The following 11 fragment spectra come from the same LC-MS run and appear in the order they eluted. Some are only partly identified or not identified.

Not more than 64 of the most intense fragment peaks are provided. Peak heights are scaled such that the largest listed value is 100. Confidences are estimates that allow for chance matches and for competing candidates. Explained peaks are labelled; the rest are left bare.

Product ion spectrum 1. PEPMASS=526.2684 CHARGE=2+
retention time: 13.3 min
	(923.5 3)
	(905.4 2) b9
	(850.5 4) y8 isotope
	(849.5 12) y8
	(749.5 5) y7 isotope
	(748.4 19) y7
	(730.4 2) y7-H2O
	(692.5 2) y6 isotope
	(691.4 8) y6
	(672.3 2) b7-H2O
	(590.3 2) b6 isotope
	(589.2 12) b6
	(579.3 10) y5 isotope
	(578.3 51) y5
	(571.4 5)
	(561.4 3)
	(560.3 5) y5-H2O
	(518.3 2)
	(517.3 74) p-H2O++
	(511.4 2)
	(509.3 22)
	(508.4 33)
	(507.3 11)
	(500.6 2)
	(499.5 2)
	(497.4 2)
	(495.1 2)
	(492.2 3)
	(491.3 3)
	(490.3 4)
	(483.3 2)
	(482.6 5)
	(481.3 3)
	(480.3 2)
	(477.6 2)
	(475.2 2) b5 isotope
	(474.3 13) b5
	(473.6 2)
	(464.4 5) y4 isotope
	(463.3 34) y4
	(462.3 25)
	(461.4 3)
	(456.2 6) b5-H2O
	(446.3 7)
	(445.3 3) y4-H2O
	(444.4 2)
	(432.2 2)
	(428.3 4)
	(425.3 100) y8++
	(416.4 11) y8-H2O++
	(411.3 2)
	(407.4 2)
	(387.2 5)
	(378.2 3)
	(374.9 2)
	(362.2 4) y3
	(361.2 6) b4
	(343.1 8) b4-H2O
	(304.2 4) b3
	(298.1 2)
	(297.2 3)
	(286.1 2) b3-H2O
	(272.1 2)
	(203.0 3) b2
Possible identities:
1. SDTGIN[Deamidated]TSKK - 99%
Elemental formula: C42H74N12O19 | Protein's organism: Clostridioides difficile | Measured neutral mass: 1050.522 Da

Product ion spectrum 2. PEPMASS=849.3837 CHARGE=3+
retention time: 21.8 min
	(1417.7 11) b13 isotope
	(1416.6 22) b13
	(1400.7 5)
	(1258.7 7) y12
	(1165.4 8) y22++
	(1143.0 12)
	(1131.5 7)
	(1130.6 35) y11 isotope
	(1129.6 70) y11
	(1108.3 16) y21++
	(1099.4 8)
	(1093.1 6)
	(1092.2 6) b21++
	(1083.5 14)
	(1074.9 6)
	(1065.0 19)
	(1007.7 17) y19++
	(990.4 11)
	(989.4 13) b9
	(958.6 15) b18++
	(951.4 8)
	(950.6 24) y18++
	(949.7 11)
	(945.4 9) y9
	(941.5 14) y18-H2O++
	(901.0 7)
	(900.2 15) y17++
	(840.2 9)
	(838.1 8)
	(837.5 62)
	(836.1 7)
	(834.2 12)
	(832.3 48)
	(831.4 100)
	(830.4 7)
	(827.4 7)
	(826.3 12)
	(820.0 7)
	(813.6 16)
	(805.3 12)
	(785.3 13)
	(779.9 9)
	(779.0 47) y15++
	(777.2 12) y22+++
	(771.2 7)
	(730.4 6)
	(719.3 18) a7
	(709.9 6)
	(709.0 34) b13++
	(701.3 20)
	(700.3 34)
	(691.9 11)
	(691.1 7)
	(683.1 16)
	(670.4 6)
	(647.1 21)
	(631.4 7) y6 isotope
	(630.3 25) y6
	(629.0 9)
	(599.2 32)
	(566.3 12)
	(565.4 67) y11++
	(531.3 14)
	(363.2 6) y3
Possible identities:
1. DTNSNNTNKPSNEPSSNNPGLTDK isolated at M+1 - 30%
2. DTNSNN[Deamidated]TNKPSNEPSSNNPGLTDK - 25%
3. DTNSN[Deamidated]NTNKPSNEPSSNNPGLTDK - 20%
4. DTNSNNTN[Deamidated]KPSNEPSSNNPGLTDK - 5%
Measured neutral mass: 2545.129 Da (M+1 peak)

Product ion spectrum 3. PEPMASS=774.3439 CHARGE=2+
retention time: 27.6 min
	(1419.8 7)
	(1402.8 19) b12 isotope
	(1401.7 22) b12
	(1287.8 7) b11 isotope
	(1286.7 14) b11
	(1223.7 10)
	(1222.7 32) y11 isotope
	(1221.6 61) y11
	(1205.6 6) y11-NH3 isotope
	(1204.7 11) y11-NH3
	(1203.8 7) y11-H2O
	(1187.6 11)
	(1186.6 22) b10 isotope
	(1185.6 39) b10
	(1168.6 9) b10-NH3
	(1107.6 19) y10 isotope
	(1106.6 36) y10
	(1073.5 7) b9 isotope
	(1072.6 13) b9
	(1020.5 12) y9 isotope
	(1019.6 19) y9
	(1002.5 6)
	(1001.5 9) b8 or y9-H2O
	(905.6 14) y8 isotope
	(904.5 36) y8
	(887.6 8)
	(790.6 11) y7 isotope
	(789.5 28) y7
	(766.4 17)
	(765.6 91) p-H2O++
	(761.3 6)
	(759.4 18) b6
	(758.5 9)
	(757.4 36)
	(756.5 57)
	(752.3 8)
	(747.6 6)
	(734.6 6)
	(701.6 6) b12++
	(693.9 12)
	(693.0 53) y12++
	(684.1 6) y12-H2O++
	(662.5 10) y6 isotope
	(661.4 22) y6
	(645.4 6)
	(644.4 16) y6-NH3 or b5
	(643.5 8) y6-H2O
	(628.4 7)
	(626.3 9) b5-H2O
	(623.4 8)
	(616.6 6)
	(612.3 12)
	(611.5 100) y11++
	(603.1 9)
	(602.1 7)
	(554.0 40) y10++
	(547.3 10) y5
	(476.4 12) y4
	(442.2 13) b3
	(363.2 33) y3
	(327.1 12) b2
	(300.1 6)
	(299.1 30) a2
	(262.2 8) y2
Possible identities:
1. YYN[Deamidated]SDDKNAITDK - 99%
Elemental formula: C66H98N16O27 | Protein's organism: Clostridioides difficile | Measured neutral mass: 1546.673 Da

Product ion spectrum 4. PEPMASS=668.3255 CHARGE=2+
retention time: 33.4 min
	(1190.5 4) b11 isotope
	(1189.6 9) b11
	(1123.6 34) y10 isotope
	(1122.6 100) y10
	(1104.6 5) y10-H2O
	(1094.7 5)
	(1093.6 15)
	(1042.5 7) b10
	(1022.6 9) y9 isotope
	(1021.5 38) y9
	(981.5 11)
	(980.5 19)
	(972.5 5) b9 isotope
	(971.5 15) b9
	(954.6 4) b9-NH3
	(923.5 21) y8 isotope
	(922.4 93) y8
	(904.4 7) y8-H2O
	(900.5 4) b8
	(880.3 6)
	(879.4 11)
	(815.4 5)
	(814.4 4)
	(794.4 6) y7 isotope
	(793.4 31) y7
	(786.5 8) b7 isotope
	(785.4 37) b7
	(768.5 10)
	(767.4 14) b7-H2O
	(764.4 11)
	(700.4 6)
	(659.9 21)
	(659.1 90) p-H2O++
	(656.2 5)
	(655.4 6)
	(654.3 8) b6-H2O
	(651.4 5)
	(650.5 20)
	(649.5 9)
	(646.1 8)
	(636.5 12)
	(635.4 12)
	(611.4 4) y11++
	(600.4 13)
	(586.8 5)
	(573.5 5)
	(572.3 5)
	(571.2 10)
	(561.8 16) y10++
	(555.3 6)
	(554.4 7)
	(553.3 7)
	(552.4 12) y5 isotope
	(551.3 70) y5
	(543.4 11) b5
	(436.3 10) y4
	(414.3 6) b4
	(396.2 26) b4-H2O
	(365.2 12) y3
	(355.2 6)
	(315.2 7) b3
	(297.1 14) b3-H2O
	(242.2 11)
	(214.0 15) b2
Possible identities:
1. NVTVEEIN[Deamidated]AAM[Oxidation]K - 99%
Elemental formula: C55H94N14O22S | Protein's organism: Clostridioides difficile | Measured neutral mass: 1334.636 Da

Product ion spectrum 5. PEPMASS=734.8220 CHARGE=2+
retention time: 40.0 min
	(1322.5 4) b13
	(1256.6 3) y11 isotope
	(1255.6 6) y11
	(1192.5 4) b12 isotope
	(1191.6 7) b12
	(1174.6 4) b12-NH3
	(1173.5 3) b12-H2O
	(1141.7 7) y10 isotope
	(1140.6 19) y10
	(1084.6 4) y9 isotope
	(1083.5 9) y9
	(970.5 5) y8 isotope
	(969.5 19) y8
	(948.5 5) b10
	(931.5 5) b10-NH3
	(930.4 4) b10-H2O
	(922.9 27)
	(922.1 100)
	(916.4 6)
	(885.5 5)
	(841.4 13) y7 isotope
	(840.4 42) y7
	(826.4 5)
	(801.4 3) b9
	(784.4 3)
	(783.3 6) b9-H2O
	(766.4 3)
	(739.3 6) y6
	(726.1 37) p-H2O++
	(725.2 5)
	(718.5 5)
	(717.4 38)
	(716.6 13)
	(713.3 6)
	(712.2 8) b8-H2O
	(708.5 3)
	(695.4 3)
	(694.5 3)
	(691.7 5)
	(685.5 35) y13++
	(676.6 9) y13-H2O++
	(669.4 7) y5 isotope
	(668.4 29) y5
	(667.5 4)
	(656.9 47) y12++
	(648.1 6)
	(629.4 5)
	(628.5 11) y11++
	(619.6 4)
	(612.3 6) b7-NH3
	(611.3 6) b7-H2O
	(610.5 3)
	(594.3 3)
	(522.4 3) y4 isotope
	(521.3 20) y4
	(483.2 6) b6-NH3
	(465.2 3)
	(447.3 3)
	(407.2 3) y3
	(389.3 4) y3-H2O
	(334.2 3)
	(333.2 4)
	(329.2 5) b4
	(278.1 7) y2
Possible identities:
1. VGGN[Deamidated]GNETAFNEMK - 99%
Elemental formula: C60H93N17O24S | Protein's organism: Clostridioides difficile | Measured neutral mass: 1467.629 Da

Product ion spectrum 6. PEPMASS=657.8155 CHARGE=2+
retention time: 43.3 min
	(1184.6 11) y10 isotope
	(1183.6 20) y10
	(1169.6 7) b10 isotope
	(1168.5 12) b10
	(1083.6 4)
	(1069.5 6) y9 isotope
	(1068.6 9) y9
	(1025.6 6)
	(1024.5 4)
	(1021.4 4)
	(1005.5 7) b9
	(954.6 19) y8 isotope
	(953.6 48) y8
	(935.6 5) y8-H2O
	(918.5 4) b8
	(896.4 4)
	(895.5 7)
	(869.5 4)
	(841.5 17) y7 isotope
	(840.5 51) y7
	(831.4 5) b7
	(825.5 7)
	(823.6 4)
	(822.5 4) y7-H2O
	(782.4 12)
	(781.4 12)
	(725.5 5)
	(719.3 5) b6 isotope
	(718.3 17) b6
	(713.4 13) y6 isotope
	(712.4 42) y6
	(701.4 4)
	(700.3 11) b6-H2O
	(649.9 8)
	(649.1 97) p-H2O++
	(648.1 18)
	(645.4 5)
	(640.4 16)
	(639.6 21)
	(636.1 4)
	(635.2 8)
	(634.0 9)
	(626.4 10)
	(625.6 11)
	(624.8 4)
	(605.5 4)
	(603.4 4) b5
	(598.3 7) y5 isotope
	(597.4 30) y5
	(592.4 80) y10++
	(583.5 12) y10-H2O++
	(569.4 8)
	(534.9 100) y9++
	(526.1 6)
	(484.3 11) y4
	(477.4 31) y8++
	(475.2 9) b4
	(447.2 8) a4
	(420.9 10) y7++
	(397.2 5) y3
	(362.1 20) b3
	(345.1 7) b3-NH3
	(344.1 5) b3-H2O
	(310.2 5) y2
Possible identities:
1. MN[Deamidated]DIKDLSSYK - 98%
Elemental formula: C56H91N13O21S | Protein's organism: Clostridioides difficile | Measured neutral mass: 1313.616 Da

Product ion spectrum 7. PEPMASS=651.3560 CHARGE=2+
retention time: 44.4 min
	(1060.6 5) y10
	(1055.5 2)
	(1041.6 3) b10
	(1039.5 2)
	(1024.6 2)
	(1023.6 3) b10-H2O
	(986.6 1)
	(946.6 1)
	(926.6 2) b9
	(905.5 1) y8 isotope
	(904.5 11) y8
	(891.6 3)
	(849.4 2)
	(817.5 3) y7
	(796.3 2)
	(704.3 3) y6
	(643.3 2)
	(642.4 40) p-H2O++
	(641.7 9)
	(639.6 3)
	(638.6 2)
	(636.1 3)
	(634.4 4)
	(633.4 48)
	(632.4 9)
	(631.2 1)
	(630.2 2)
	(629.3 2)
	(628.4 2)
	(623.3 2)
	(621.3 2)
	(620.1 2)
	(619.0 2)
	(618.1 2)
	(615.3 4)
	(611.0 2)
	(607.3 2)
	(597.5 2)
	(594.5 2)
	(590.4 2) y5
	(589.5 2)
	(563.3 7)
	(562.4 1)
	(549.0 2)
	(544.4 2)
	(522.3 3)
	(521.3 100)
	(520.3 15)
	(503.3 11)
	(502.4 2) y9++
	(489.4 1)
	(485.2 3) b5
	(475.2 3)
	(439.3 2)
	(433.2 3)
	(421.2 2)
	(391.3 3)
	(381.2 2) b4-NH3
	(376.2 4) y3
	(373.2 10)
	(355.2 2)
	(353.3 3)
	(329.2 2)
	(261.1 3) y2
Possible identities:
1. QIGVSLNTIN[Deamidated]NK - 98%
Elemental formula: C55H96N16O20 | Protein's organism: Clostridioides difficile | Measured neutral mass: 1300.697 Da

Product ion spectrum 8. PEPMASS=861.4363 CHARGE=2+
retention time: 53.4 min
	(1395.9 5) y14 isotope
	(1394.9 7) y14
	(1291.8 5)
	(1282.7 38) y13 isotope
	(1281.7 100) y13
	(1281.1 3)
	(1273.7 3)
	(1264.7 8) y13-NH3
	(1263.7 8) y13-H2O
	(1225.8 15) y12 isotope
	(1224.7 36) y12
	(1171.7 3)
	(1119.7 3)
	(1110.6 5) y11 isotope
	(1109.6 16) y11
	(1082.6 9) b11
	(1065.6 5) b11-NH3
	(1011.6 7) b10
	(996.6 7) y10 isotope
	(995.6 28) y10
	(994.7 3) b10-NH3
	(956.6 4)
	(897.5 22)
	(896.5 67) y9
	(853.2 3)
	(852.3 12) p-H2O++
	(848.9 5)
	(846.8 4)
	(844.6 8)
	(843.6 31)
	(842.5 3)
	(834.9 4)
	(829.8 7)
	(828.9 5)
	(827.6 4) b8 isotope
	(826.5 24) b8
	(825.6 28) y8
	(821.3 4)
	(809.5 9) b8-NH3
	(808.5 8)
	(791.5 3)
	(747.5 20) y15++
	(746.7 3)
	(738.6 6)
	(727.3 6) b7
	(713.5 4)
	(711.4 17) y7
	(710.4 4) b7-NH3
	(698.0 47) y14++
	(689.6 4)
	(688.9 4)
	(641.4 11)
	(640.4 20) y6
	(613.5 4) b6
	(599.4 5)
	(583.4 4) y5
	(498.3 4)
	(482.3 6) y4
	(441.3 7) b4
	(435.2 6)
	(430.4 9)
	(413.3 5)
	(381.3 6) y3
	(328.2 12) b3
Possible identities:
1. LDVIGN[Deamidated]NVANAGTTSFK - 85%
2. LDVIGNN[Deamidated]VANAGTTSFK - 15%
Localization is not certain.
Elemental formula: C74H120N20O27 | Protein's organism: Clostridioides difficile | Measured neutral mass: 1720.858 Da

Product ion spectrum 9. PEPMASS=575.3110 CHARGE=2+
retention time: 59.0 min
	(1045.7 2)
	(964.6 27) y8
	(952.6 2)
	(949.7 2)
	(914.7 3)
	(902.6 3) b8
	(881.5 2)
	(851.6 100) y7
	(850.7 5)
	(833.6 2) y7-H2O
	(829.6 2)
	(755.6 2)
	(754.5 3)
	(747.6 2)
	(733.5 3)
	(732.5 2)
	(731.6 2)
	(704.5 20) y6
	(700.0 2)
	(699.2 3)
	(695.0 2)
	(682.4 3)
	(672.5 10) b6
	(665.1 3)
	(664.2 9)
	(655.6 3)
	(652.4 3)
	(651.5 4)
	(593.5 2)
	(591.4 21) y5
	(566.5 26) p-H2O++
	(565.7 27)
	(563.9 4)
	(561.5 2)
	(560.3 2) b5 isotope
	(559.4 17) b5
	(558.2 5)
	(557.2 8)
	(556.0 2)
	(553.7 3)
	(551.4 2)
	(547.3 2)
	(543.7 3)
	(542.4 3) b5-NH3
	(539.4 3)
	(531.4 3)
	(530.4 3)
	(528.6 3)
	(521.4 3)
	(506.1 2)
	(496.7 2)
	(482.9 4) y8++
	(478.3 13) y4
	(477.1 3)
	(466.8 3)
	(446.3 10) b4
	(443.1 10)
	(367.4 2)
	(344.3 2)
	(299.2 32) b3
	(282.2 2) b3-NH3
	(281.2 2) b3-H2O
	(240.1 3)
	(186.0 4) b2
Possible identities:
1. NAIFIIN[Deamidated]DTK - 95%
Elemental formula: C52H84N12O17 | Protein's organism: Clostridioides difficile | Measured neutral mass: 1148.607 Da

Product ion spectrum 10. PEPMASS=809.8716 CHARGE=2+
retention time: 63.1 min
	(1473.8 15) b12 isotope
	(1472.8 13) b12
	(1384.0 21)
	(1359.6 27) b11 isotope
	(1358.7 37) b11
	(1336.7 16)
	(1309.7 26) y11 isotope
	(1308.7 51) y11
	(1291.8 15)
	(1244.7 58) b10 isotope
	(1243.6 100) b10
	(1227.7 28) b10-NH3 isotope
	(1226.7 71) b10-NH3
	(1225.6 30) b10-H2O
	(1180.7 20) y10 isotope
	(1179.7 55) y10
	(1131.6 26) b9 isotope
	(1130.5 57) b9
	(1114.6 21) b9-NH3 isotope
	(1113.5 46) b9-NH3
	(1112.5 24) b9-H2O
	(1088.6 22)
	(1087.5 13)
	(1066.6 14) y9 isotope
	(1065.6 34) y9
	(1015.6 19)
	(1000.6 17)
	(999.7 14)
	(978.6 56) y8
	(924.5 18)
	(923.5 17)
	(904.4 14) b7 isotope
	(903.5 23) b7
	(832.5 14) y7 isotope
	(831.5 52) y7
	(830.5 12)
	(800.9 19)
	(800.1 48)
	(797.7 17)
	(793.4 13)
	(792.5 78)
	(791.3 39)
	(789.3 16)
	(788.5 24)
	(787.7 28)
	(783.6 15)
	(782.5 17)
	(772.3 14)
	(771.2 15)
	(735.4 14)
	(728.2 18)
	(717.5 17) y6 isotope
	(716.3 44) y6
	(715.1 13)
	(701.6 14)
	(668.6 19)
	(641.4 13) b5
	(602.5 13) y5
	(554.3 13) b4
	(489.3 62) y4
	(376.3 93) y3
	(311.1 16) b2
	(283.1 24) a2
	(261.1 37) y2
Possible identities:
1. YFENSFDNIIN[Deamidated]NK - 90%
2. YFENSFDNIINN[Deamidated]K - 10%
Localization is not certain.
Elemental formula: C73H103N17O25 | Protein's organism: Clostridioides difficile | Measured neutral mass: 1617.729 Da

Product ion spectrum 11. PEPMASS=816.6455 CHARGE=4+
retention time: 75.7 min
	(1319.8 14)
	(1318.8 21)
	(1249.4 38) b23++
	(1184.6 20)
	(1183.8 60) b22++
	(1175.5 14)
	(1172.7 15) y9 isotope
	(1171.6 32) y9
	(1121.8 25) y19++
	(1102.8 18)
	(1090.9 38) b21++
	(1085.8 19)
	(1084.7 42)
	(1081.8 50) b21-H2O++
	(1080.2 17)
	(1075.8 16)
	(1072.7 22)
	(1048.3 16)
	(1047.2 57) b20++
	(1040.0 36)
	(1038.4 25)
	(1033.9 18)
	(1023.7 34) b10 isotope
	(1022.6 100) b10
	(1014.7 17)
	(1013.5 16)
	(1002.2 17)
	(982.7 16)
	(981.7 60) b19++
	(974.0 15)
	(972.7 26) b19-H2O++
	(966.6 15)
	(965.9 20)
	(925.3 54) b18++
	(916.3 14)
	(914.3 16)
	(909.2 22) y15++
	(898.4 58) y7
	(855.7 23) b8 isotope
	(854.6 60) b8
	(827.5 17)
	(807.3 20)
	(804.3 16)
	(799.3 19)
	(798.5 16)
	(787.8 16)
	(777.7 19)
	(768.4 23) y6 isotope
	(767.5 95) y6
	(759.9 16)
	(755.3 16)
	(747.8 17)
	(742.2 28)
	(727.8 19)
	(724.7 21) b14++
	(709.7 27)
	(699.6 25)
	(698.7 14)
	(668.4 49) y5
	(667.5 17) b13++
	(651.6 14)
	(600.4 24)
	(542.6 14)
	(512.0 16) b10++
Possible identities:
1. LIGEKVDVPAPDVNTN[Deamidated]GQIMSWMVDEYNK - 75%
2. LIGEKVDVPAPDVN[Deamidated]TNGQIMSWMVDEYNK - 15%
Localization is not certain.
Measured neutral mass: 3262.553 Da

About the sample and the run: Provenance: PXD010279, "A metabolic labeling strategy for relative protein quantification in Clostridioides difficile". Organism of origin: Clostridioides difficile 630. Cytosolic protein from sonicated cells, 14N sample mixed 1:1 with 15N heavy standard, SDS-PAGE with 10 gel slices, in-gel trypsin digestion, iRT peptides; nanoLC C18 80 min gradient, LTQ Orbitrap Velos Pro, top-20 DDA. The sample: strain: 630Δerm; material: cells; extract: cytosolic protein fraction; medium: brain heart infusion (BHI) complex medium; time: late exponential phase; internal standard: 15N-labelled cells grown on 15N-CDCM. The proteins had been digested by trypsin. Instrument: LTQ Orbitrap Velos; fragmentation: CID. Low-resolution MS/MS; allow 0.5 m/z on fragment masses.